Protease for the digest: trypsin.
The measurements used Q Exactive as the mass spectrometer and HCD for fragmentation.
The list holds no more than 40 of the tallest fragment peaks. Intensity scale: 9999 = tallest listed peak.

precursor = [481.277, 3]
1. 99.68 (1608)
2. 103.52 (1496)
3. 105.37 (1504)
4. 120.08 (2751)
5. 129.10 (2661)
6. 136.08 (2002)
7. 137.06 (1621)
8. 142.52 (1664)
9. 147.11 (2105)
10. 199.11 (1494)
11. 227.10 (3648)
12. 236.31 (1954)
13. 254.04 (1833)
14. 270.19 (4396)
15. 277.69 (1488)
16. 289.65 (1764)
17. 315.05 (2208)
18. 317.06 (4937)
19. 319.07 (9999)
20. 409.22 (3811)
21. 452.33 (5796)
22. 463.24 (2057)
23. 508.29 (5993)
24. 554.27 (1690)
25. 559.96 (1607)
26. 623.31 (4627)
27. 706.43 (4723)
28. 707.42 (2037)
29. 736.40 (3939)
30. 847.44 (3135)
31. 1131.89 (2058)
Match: RLPLPELDVFSR
Probability: 90%
PTMs: none
Elemental formula: C66H108N18O18
Matched intensity: 36%
Bonds covered: 5 of 11
Labelled peaks:
1. 99.68 (1608) "?"
2. 103.52 (1496) "?"
3. 105.37 (1504) "?"
4. 120.08 (2751) "imm. F"
5. 129.10 (2661) "?"
6. 136.08 (2002) "?"
7. 137.06 (1621) "?"
8. 142.52 (1664) "?"
9. 147.11 (2105) "?"
10. 199.11 (1494) "?"
11. 227.10 (3648) "?"
12. 236.31 (1954) "?"
13. 254.04 (1833) "?"
14. 270.19 (4396) "b2"
15. 277.69 (1488) "?"
16. 289.65 (1764) "?"
17. 315.05 (2208) "?"
18. 317.06 (4937) "?"
19. 319.07 (9999) "?"
20. 409.22 (3811) "y3"
21. 452.33 (5796) "?"
22. 463.24 (2057) "?"
23. 508.29 (5993) "y4"
24. 554.27 (1690) "?"
25. 559.96 (1607) "?"
26. 623.31 (4627) "y5"
27. 706.43 (4723) "b6"
28. 707.42 (2037) "?"
29. 736.40 (3939) "y6"
30. 847.44 (3135) "y7-H2O"
31. 1131.89 (2058) "?"